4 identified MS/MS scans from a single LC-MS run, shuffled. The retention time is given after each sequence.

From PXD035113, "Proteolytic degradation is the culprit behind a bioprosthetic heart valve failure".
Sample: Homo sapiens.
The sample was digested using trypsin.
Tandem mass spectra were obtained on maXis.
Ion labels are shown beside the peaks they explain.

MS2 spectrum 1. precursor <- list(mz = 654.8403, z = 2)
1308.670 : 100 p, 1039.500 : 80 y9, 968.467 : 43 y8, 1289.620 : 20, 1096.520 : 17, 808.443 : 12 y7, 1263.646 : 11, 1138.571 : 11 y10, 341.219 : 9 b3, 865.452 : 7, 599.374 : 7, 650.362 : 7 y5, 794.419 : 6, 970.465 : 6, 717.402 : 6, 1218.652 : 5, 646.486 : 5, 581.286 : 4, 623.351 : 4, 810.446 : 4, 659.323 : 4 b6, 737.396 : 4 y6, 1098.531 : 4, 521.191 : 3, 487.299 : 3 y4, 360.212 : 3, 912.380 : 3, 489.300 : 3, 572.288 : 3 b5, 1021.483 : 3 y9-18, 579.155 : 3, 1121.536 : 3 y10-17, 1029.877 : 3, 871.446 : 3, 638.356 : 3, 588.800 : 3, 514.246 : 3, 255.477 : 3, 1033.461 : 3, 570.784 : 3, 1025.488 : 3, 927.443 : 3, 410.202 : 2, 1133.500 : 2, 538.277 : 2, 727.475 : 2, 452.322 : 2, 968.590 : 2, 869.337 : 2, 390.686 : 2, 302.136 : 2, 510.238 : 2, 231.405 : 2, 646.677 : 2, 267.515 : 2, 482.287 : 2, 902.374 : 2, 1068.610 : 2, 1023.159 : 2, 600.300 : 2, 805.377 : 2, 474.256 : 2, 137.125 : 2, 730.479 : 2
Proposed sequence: [Carbamidomethyl]-IVAC[Carbamidomethyl]ASYKPSR
Chance of being right: 0.85
Runners-up: n/a
RT (min): 10.9

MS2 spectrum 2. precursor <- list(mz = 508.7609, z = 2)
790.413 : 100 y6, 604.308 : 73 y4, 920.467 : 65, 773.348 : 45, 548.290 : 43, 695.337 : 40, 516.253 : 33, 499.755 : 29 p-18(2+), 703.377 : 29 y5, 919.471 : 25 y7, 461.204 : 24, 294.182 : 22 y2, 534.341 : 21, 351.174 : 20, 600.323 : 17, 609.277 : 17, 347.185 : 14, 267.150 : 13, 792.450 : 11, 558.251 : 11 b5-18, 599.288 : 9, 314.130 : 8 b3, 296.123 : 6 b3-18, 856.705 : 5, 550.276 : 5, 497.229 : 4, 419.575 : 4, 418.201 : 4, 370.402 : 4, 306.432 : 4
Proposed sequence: PESVYFFK
Chance of being right: 0.99
Runners-up: n/a
RT (min): 34.3

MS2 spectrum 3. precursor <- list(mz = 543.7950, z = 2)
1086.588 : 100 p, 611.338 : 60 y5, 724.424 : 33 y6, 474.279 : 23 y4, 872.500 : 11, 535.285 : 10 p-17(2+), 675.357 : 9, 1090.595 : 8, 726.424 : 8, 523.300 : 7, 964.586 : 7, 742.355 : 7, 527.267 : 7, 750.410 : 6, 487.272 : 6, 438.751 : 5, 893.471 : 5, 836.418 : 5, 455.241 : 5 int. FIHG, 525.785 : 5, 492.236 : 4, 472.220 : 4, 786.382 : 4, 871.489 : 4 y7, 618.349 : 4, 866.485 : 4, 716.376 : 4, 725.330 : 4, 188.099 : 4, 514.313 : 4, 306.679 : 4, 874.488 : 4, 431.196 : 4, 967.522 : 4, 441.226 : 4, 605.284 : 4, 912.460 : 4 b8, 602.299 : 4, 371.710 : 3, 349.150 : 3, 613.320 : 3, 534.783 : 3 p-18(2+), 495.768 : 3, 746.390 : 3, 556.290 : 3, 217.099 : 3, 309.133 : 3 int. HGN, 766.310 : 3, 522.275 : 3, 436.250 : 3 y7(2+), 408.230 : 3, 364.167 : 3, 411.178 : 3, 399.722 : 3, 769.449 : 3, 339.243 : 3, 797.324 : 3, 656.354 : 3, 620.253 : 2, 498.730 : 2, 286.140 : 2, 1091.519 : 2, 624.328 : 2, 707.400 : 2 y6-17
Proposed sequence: NTFIHGNKR
Chance of being right: 0.99
Runners-up: n/a
RT (min): 15.4

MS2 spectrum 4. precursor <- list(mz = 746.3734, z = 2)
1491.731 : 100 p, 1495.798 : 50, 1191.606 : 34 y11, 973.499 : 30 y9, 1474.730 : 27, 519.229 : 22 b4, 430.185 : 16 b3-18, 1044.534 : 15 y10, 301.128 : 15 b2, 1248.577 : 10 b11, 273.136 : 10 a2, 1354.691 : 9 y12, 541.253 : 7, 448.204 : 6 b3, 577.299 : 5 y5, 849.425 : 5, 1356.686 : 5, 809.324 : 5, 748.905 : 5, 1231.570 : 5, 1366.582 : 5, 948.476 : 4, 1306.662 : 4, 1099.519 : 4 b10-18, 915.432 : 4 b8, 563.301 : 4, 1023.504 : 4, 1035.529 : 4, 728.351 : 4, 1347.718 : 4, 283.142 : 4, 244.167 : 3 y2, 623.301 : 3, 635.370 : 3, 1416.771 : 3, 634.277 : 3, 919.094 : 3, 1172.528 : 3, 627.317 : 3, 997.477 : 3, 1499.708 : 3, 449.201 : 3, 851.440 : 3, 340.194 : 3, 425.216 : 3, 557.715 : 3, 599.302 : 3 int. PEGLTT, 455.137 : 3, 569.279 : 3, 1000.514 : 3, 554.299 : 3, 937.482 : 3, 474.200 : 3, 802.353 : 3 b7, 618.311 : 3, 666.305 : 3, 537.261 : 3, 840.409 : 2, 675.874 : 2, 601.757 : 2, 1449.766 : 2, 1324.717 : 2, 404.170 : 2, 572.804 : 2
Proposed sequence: HYFAPEGLTTMPK
Chance of being right: 0.90
Runners-up: n/a
RT (min): 22.1